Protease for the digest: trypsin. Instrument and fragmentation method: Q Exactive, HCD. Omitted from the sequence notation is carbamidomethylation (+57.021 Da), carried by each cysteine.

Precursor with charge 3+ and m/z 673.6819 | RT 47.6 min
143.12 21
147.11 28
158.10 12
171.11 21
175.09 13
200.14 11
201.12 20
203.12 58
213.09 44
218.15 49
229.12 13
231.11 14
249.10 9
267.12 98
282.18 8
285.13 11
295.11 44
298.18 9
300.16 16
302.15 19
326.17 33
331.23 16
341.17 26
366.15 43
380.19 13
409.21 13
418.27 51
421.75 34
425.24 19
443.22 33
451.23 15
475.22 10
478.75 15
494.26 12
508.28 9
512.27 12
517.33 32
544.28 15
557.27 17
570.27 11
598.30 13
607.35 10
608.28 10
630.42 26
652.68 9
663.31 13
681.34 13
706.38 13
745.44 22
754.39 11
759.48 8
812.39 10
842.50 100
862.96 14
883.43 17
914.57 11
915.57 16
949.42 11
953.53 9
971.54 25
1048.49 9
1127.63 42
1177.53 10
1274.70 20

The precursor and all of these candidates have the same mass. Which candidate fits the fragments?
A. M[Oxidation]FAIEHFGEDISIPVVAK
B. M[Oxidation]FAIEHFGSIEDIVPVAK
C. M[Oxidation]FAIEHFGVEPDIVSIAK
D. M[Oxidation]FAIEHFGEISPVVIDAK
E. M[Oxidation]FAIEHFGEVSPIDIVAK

Answer: C

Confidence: 99%
Ion assignments:
- y1, 147.11
- y2-H2O, 200.14
- y2-NH3, 201.12
- internal PD, 213.09
- y2, 218.15
- internal VE, 229.12
- b2-CH4SO, 231.11
- a2, 267.12
- internal HF, 285.13
- b2, 295.11
- b3-CH4SO, 302.15
- internal VEP, 326.17
- y3, 331.23
- b3, 366.15
- internal IEH, 380.19
- y4, 418.27
- y8(2+), 421.75
- internal PDIV, 425.24
- internal AIEH, 451.23
- b8(2+), 475.22
- internal PDIVS, 512.27
- y5, 517.33
- b5-CH4SO, 544.28
- b5, 608.28
- y6, 630.42
- b6-CH4SO, 681.34
- y13(2+), 706.38
- y7, 745.44
- y8, 842.50
- y16(2+), 862.96
- b8, 949.42
- y9-H2O, 953.53
- y9, 971.54
- b9, 1048.49
- y11, 1127.63
- b10, 1177.53
- y12, 1274.70